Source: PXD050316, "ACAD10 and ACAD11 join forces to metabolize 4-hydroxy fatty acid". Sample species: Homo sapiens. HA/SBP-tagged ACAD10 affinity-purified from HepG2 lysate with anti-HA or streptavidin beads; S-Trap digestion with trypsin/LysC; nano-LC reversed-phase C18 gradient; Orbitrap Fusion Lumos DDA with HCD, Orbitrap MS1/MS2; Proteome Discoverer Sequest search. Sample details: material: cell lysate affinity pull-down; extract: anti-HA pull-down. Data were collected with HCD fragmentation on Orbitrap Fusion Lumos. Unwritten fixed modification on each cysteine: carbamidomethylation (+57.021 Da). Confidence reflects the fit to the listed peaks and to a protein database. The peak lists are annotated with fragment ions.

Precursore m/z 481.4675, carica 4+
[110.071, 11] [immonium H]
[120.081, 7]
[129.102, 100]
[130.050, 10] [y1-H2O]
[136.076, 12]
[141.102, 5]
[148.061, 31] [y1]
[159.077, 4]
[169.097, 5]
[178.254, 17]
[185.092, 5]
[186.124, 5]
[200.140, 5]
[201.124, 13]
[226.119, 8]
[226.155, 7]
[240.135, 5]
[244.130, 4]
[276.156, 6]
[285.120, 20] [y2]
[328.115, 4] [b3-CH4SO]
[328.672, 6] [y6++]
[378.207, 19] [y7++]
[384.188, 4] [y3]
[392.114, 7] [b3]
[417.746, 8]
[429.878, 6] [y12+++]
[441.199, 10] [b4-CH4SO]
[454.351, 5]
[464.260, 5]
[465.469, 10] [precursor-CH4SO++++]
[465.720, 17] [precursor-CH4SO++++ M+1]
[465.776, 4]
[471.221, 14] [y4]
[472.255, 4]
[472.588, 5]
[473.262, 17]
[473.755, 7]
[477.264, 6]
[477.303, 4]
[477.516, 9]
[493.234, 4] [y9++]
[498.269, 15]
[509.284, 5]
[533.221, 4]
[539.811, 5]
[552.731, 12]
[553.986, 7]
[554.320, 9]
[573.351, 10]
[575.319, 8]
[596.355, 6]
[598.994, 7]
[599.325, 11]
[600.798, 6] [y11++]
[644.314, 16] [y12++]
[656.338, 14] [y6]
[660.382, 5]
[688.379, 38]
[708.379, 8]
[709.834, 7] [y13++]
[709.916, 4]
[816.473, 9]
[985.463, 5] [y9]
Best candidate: M(+15.99)EDLMSSKDDVGKSVHE
Match probability: 98%
Modified residues: oxidation on M1 | Chemical formula: C77H127N21O32S2 | Calculated monoisotopic mass: 1921.8397 Da | Intensity explained: 33% | Protein match: Myosin-9 (MYH9, P35579) | Precursor neutral mass: 1921.841 Da